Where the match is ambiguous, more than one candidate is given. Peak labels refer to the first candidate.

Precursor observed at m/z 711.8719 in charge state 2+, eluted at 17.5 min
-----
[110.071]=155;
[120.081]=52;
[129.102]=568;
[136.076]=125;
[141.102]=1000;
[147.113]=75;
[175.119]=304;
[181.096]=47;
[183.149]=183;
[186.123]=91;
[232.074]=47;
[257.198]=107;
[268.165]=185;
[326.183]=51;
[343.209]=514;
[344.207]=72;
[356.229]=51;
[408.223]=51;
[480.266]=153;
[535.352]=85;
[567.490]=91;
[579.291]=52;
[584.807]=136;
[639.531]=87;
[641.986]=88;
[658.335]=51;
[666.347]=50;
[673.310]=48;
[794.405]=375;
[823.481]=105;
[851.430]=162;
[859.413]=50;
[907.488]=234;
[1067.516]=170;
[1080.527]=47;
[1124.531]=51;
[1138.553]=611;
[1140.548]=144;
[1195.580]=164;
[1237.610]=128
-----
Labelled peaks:
175.119: y1
343.209: y3
480.266: y4
666.347: y5
794.405: y7
907.488: y8
1067.516: y9
1138.553: y10
186.123: b1
356.229: b3
326.183: y3-17
268.165: b2-17
257.198: a2
232.074: int AC(+57.02)
110.071: immonium H
Candidate: (+57.02)-KVAC(+57.02)IGAWHPAR
P(correct): 65%
Lower-ranked matches: K(+57.02)VAC(+57.02)IGAWHPAR (25%)
Localization is not certain.

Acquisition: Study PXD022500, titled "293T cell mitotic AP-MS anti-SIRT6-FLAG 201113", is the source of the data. The sample originates from Homo sapiens. Sample conditions: strain: HEK293T; material: cells; treatment: paclitaxel (mitotic arrest); time: mitosis; medium: DMEM with 10% fetal bovine serum; extract: anti-FLAG immunoprecipitation, in-gel digest. The protease used was trypsin. Acquisition: HCD on Q Exactive HF.